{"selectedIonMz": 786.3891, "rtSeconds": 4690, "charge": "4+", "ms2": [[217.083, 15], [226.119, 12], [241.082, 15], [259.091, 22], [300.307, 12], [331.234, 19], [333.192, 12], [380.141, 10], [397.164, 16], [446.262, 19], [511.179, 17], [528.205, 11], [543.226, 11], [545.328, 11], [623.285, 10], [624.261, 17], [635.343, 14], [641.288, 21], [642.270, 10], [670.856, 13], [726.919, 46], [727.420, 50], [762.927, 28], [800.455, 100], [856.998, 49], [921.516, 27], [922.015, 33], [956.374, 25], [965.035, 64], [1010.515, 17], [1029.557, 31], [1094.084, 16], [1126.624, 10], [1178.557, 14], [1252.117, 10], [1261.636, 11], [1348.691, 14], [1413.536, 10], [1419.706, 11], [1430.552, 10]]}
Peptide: QMHMIGEEEESEIFGLRFPLSHVDALK (0.99)
Intensity explained: 78%
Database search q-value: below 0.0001
Species: Mus musculus
Observed mass: 3141.527 Da
Explained peaks: 800.455 -> y14++ | 965.035 -> y17++ | 727.420 -> y13++ iso1 | 856.998 -> y15++ | 726.919 -> y13++ | 922.015 -> y16++ iso1 | 1029.557 -> y18++ | 921.516 -> y16++ | 259.091 -> int EE | 641.288 -> b5 | 331.234 -> y3 | 446.262 -> y4 | 511.179 -> b4-NH3 | 624.261 -> b5-NH3 | 397.164 -> b3 | 1094.084 -> y19++ | 241.082 -> int EE-H2O | 217.083 -> int ES | 1178.557 -> b20-H2O++ | 528.205 -> b4 | 545.328 -> y5 | 543.226 -> b9++ | 1413.536 -> b12-NH3 | 623.285 -> b5-H2O | 1126.624 -> y10 | 380.141 -> b3-NH3 | 1430.552 -> b12

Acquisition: Organism(s): Mus musculus. Experimental condition: material: nuclear extract; extract: GFP-trap immunoprecipitate. Protease: trypsin. Precursors were fragmented using HCD; instrument: Q Exactive HF-X.